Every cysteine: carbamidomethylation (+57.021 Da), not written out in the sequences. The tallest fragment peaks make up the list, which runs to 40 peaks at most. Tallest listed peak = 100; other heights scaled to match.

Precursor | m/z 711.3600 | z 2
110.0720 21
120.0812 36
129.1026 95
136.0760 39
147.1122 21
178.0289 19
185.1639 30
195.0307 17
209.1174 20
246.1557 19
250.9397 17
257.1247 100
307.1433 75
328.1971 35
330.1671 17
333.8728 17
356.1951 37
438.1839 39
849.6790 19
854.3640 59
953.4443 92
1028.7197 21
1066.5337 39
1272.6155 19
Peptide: AANVLVSESLMCK (very high)
PTMs: only the fixed ones | Molecular formula: C59H104N16O20S2 | Calculated monoisotopic mass: 1420.7054 Da | Error: +0.0 ppm | Share of listed intensity explained: 67% | Bonds covered: 7 of 12 | Species: Homo sapiens | Observed mass: 1420.705 Da | Stretches of unproven order: A1-N3, S7-L10
Fragment ions: 257.12 -> b3 | 129.10 -> y1-H2O | 953.44 -> y8 | 307.14 -> y2 | 854.36 -> y7 | 1066.53 -> y9 | 438.18 -> y3 | 356.20 -> b4 | 328.20 -> a4 | 147.11 -> y1 | 330.17 -> internal-ESL

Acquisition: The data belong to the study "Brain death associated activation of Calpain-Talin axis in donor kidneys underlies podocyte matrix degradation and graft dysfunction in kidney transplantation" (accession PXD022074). Biological source: Homo sapiens. Protein cleavage by trypsin. The data come from Q Exactive HF.